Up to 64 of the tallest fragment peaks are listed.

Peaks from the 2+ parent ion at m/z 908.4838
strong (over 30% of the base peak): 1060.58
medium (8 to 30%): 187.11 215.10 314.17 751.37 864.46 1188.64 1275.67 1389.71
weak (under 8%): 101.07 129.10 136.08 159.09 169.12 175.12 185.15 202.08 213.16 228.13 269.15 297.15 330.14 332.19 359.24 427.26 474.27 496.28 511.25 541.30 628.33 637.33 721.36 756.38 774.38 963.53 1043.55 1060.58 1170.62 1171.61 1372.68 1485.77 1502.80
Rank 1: DVVLNSQPVLNYDALR
ID confidence: 99%
Alternative assignments: none in contention
Molecular formula: C80H130N22O26
Calculated monoisotopic mass: 1814.9527 Da
Explained intensity: 93%
Bonds covered: 13 of 15
Observed mass: 1814.953 Da
Residues the ladder does not order: D1-V2, A14-L15
Identified fragments:
- y1, 175.12
- y3, 359.24
- y4, 474.27
- y5, 637.33
- y6, 751.37
- y7, 864.46
- y8, 963.53
- y9, 1060.58
- y10, 1188.64
- y11, 1275.67
- y12, 1389.71
- y13, 1502.80
- b2, 215.10
- b3, 314.17
- b4, 427.26
- b5, 541.30
- b6, 628.33
- y9-NH3, 1043.55
- y10-H2O, 1170.62
- y10-NH3, 1171.61
- y12-NH3, 1372.68
- y13-NH3, 1485.77
- a2, 187.11
- int. NS, 202.08
- int. VL, 213.16
- int. LN, 228.13
- int. NSQ, 330.14
- imm(Q), 101.07
- imm(Y), 136.08

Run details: Enzyme used for proteolysis: trypsin.